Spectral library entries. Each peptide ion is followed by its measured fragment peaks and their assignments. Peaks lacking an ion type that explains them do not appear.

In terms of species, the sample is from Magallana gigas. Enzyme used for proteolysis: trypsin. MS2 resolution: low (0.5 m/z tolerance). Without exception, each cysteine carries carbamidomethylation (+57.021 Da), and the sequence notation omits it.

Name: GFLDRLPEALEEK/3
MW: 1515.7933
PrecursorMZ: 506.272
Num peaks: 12
177.09 6 a2
205.07 6 b2
318.21 3 b3
351.90 2 b6++
408.39 13 y7++
556.81 2 b10++
600.49 29 y10++
657.03 100 y11++
702.39 7 b6
703.38 2 b6 isotope
815.43 4 y7
816.52 1 y7 isotope
Certainty: high

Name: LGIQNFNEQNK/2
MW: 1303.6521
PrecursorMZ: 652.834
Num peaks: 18
261.20 12 y2
389.15 12 y3
412.32 9 b4
509.31 16 b5-NH3
511.24 23 y8++
518.28 19 y4
596.51 13 y10++
632.34 49 y5
633.45 20 y5 isotope
644.08 100 precursor-H2O++
779.33 54 y6
780.42 17 y6 isotope
893.41 64 y7
894.42 28 y7 isotope
916.55 16 b8
1004.42 14 y8-NH3
1021.40 48 y8
1022.45 15 y8 isotope
Certainty: high

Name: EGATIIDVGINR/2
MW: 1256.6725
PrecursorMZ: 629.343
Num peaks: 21
289.30 7 y2
341.24 8 b4-H2O
402.34 8 y3
454.33 41 b5-H2O
459.35 37 y4
460.34 9 y4 isotope
472.31 23 b5
558.35 17 y5
585.42 18 b6
586.47 8 b6 isotope
620.36 38 precursor-H2O++
673.40 60 y6
674.43 19 y6 isotope
700.37 12 b7
781.50 16 b8-H2O
786.51 100 y7
787.48 38 y7 isotope
799.59 10 b8
899.57 17 y8
900.67 7 y8 isotope
1000.57 8 y9
Certainty: high

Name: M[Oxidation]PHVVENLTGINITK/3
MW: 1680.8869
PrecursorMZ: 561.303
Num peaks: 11
373.68 32 y7++
468.81 91 b8++
510.41 46 b9-H2O++
519.35 100 b9++
551.56 48 y10++
645.36 76 y6
646.32 26 y6 isotope
746.45 65 y7
747.49 20 y7 isotope
823.42 22 b7
936.49 18 b8
Certainty: high

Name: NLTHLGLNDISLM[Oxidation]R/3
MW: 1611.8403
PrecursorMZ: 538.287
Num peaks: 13
228.18 12 b2
435.25 13 y3
489.70 41 b9++ or y8++
522.24 100 y4
523.42 40 y4 isotope
546.41 7 b10++
589.62 7 b11++
635.43 10 y5
643.33 10 y11++
693.20 93 y12++
749.53 13 b7
864.53 7 y7
978.41 18 b9
Certainty: high

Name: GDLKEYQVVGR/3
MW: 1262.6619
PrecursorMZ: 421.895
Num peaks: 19
173.13 6 b2
175.27 8 y1
232.15 43 y2
279.86 7 y5++
313.29 46 y3-H2O
331.33 76 y3
361.35 8 y6++
408.95 81 b7-H2O++
430.35 90 y4
431.39 19 y4 isotope
458.48 16 b8-H2O++
467.40 100 b8++
489.89 26 y8++
516.98 46 b9++
546.46 49 y9++
706.32 14 b6
707.38 7 b6 isotope
834.53 17 b7
835.55 10 b7 isotope
Certainty: high